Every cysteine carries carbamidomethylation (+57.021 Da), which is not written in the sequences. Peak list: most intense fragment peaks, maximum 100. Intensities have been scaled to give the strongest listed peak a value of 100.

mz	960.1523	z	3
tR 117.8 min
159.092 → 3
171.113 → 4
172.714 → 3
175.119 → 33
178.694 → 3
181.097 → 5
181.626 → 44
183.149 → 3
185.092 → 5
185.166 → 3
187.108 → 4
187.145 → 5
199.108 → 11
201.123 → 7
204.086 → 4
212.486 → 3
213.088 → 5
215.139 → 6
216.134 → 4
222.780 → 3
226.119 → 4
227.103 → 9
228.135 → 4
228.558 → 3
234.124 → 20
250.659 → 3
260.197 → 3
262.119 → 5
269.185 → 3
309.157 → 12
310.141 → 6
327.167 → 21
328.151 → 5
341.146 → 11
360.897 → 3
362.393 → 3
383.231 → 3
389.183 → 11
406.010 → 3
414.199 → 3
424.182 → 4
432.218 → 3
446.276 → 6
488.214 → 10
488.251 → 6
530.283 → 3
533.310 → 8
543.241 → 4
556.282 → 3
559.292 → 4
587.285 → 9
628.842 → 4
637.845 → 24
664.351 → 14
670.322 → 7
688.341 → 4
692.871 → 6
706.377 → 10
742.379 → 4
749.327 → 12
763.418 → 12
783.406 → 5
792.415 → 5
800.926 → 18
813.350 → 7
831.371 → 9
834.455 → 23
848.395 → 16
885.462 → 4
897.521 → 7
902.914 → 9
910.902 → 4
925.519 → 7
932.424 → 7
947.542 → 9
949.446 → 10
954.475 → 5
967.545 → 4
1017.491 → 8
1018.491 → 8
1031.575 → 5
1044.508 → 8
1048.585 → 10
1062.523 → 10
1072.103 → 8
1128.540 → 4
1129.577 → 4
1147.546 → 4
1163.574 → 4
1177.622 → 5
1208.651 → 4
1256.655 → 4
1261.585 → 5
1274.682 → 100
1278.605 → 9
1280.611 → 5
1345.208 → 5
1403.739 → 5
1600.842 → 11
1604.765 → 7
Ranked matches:
* NFPDQFVTITDPTQPETIAVMSWIK (0.99)
Elemental formula: C132H200N30O40S
Share of listed intensity explained: 64%
Bond coverage: 17 of 24
Precursor neutral mass: 2877.435 Da
Order not shown by the fragments: N1-F2, P3-F6, P12-Q14, I24-K25
Interpreted peaks:
260.197 y2
446.276 y3
533.310 y4
664.351 y5
763.418 y6
834.455 y7
947.542 y8
1048.585 y9
1177.622 y10
1274.682 y11
637.845 y11²⁺
1600.842 y14
800.926 y14²⁺
262.119 b2
749.327 b6
848.395 b7
949.446 b8
1062.523 b9
1163.574 b10
1278.605 b11
1604.765 b14
628.842 y11-H2O²⁺
692.871 y12-H2O²⁺
792.415 y14-NH3²⁺
831.371 b7-NH3
932.424 b8-NH3
1044.508 b9-H2O
1261.585 b11-NH3
234.124 a2
954.475 precursor-NH3³⁺
171.113 internal AV
181.097 internal PT-H2O
185.092 internal PD-CO
187.145 internal TI-CO
199.108 internal PT
201.123 internal VT
213.088 internal PD
215.139 internal TI
226.119 internal QP
227.103 internal PE
309.157 internal PTQ-H2O
310.141 internal PET-H2O
327.167 internal PTQ
328.151 internal PET
341.146 internal PDQ
389.183 internal AVMS
488.214 internal FPDQ
587.285 internal PDQFV
159.092 Imm-W

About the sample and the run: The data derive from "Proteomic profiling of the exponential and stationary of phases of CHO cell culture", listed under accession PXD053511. The sample was prepared from Cricetulus griseus. Conditions of this sample: strain: CHO-K1GS (non-antibody producing); material: cell pellet; medium: CD FortiCHO with 4 mM L-glutamine; treatment: cycloheximide before harvest; dose: 100 µg/ml for 5 min; time: 96 h (exponential phase). Protease: trypsin. Acquisition details: instrument Orbitrap Eclipse, fragmentation HCD.